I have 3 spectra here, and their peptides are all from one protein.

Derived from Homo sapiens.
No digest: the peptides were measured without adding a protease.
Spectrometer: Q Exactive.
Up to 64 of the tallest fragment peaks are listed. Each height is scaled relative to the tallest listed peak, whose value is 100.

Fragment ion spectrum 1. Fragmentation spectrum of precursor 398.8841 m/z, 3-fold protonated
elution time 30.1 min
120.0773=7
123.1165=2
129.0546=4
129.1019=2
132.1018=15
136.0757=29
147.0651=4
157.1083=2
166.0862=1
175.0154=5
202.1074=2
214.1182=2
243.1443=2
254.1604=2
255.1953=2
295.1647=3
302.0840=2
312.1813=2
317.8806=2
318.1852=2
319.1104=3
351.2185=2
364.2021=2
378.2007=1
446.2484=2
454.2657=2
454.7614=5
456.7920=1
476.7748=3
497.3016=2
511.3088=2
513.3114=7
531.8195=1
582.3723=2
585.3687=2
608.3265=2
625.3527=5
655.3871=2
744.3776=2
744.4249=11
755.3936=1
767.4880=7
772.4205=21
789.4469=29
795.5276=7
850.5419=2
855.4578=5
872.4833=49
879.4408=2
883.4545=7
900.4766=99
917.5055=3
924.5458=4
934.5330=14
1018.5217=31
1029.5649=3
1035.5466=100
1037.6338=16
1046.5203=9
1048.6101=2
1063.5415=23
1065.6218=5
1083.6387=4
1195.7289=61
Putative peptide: RPSRQFQYL
Match confidence: very high, 99%
What each peak is: 132.1018 -> y1; 136.0757 -> Y immonium; 254.1604 -> b2; 295.1647 -> y2; 378.2007 -> b6-NH3²⁺; 608.3265 -> b5-NH3; 625.3527 -> b5; 744.3776 -> internal PSRQFQ; 744.4249 -> a6; 755.3936 -> b6-NH3; 772.4205 -> b6; 872.4833 -> a7; 883.4545 -> b7-NH3; 900.4766 -> b7; 1035.5466 -> a8; 1046.5203 -> b8-NH3; 1063.5415 -> b8

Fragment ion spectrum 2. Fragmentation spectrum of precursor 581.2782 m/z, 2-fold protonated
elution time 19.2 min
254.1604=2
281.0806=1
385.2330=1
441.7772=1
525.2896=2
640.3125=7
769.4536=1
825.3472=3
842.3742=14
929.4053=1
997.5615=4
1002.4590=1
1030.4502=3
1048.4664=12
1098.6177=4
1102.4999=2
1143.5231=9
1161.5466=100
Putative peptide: RPRDDSDSTL
Match confidence: very high, 99%
What each peak is: 254.1604 -> b2; 525.2896 -> b4; 640.3125 -> b5; 825.3472 -> b7-NH3; 842.3742 -> b7; 929.4053 -> b8; 1002.4590 -> a9; 1030.4502 -> b9; 1161.5466 -> p

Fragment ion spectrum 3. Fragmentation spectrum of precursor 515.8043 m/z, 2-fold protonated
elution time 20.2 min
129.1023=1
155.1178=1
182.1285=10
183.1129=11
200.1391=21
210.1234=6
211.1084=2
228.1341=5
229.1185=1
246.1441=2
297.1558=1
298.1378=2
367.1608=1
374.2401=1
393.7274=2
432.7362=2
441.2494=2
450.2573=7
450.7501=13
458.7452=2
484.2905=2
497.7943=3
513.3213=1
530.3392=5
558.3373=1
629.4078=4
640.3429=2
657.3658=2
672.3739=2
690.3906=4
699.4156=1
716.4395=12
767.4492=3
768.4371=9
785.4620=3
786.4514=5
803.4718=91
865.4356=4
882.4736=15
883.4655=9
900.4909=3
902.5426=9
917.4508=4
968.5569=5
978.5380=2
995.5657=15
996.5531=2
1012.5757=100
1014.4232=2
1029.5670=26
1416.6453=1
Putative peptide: QVSSVRKNL
Match confidence: very high, 99%
What each peak is: 200.1391 -> a2; 210.1234 -> b2-H2O; 211.1084 -> b2-NH3; 228.1341 -> b2; 229.1185 -> y2-NH3; 246.1441 -> y2; 297.1558 -> b3-H2O; 298.1378 -> b3-NH3; 374.2401 -> y3; 393.7274 -> y7-NH3²⁺; 441.2494 -> b8-H2O²⁺; 450.2573 -> b8²⁺; 530.3392 -> y4; 629.4078 -> y5; 640.3429 -> b6-NH3; 657.3658 -> b6; 699.4156 -> y6-NH3; 716.4395 -> y6; 767.4492 -> b7-H2O; 768.4371 -> b7-NH3; 785.4620 -> b7; 786.4514 -> y7-NH3; 803.4718 -> y7; 882.4736 -> b8-NH3; 902.5426 -> y8

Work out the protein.
Symplekin (SYMPK, Q92797).

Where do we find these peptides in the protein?
QVSSVRKNL (293-301), RPRDDSDSTL (348-357), RPSRQFQYL (706-714).

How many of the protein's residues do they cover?
2%, that is 28 of 1274 residues.